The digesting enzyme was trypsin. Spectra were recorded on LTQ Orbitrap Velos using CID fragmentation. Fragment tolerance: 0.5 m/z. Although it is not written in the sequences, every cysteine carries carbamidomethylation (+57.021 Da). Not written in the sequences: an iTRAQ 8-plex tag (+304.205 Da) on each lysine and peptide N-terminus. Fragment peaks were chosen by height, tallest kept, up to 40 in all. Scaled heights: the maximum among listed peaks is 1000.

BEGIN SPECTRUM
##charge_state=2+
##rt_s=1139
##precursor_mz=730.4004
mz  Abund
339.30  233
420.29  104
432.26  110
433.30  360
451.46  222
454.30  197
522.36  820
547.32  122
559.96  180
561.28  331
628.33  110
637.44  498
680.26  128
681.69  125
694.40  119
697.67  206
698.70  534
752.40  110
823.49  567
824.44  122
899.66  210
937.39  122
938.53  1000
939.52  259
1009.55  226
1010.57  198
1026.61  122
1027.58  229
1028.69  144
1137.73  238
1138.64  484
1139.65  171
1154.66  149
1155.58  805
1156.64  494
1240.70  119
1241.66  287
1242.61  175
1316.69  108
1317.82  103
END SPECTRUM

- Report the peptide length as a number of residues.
  It has 7 residues.

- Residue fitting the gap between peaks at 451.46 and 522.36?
  The gap equals 70.90 and corresponds to alanine (A), which has a residue mass of 71.04.

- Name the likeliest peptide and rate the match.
  QQFDDAK (0.99)

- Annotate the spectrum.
  b1 at 433.30, y1 at 451.46, y2 at 522.36, b2 at 561.28, y3 at 637.44, y4 at 752.40, b4 at 823.49, b4 isotope at 824.44, y5 at 899.66, b5 at 938.53, b5 isotope at 939.52, b6 at 1009.55, y6 at 1027.58, y6 isotope at 1028.69

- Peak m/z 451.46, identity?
  You are looking at y1 at m/z 451.46, which corresponds to the last residue (K), charge 1+.

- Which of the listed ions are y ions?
  y1, y2, y3, y4, y5 and y6.

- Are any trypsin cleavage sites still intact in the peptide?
  No site was missed.

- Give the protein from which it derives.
  Pleckstrin homology domain interacting protein (Phip, F1M3B3, Rattus norvegicus), residues 1056 to 1062 (shared; other genes: 1).